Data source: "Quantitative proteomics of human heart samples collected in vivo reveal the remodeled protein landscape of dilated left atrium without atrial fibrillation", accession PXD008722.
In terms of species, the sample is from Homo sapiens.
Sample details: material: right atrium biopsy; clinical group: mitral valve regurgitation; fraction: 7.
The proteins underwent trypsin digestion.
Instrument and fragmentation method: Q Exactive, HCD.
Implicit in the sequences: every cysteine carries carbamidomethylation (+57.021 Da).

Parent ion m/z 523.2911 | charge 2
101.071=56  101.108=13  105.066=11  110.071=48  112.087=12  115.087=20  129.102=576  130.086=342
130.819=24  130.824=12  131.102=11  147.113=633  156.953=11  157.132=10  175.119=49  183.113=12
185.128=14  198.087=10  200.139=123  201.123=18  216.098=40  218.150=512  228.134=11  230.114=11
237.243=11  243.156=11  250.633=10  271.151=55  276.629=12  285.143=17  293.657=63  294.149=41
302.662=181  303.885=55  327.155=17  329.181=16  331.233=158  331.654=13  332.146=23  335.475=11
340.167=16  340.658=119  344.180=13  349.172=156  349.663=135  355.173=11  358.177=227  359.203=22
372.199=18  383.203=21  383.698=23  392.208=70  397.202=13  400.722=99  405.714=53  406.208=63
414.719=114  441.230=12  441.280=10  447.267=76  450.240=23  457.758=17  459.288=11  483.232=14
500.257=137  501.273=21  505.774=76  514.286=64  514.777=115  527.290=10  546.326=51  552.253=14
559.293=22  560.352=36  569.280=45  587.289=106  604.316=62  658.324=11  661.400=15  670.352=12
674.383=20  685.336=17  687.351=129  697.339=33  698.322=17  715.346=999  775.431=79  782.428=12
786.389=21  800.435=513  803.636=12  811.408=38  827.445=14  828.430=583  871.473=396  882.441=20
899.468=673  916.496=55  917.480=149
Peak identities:
mz,ion
715.346,b7
899.468,b9
147.113,y1
828.430,b8
129.102,y1-H2O
800.435,a8
218.150,y2
871.473,a9
130.086,y1-NH3
358.177,b7++
331.233,y3
349.172,b7-H2O++
500.257,b5
349.663,b7-NH3++
687.351,a7
200.139,y2-H2O
514.777,parent-NH3++
414.719,b8++
587.289,b6
775.431,y7
514.286,parent-H2O++
406.208,b8-NH3++
101.071,imm Q
271.151,b3
405.714,b8-H2O++
546.326,y5
569.280,b6-H2O
294.149,b6++
216.098,QS internal
811.408,b8-NH3
697.339,b7-H2O
450.240,b9++
559.293,a6
882.441,b9-NH3
674.383,y6
201.123,y2-NH3
372.199,b4
285.143,b6-H2O++
457.758,y8-NH3++
698.322,b7-NH3
329.181,y6-NH3++
483.232,b5-NH3
185.128,LA internal
101.108,imm K
441.230,b9-H2O++
112.087,imm R-NH3
243.156,a3
355.173,b4-NH3
459.288,y4
230.114,TQ internal
157.132,LA-CO internal
441.280,y4-H2O
250.633,b5++
198.087,QS-H2O internal
Putative IDs:
1. GGRTQSQLAK (prob. 99%)
PTMs: none; Error: +0.0 ppm; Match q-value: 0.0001; Neutral mass: 1044.568 Da; Order not shown by the fragments: G1-R3